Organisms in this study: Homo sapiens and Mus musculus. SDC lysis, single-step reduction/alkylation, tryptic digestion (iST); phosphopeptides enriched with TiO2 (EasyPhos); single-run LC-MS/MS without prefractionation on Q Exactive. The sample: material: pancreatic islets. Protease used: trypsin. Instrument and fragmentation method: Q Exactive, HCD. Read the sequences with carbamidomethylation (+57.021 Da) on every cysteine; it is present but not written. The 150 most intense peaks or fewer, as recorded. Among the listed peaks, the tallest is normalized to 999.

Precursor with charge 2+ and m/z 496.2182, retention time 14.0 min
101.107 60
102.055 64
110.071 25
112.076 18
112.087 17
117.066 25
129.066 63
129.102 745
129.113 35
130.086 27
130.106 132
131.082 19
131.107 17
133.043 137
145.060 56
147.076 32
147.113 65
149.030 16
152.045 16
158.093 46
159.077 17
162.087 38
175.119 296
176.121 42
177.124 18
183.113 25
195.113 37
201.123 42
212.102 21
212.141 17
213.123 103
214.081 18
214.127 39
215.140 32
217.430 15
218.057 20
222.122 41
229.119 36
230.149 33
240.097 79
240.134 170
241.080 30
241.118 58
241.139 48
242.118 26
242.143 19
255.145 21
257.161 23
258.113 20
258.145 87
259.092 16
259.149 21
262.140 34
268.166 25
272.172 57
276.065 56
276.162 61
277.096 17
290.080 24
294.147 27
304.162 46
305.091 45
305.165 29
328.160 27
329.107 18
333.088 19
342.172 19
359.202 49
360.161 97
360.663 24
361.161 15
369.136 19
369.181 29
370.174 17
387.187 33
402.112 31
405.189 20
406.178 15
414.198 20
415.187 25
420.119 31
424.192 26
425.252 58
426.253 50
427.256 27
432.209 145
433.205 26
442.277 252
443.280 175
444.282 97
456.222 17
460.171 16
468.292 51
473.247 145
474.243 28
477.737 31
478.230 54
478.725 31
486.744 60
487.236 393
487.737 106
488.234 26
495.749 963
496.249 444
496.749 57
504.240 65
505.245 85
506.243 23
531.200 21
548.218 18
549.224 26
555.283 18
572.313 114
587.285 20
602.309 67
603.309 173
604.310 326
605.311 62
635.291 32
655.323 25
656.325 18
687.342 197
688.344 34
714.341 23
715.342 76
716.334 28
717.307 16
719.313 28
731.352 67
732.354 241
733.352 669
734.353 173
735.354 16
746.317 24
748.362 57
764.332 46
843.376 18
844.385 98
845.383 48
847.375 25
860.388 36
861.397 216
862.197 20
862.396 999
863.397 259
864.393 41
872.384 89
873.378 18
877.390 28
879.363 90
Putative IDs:
- SGCDVNSPR, probability 0.90
Monoisotopic mass: 990.4189 Da
Matched intensity: 12%
Cleavages seen: 7 of 8
Neutral mass: 990.422 Da
Order taken from the database: S1-G2
Ions assigned: 112.087 imm(R-NH3), 117.066 a2, 129.113 imm(R), 133.043 imm(C(cam)), 145.060 b2, 158.093 y1-NH3, 175.119 y1, 176.121 y1 13C, 255.145 y2-NH3, 272.172 y2, 277.096 a3, 305.091 b3, 359.202 y3, 402.112 b4-H2O, 415.187 y7-H2O^2, 420.119 b4, 424.192 y7^2, 456.222 y4-NH3, 473.247 y4, 555.283 y5-NH3, 572.313 y5, 687.342 y6, 688.344 y6 13C, 847.375 y7
Likely co-fragmented peptide: KEECPAVR (2+, m/z 494.75): 258.145 b2, 387.187 b3, 442.277 y4, 602.309 y5, 731.352 y6, 860.388 y7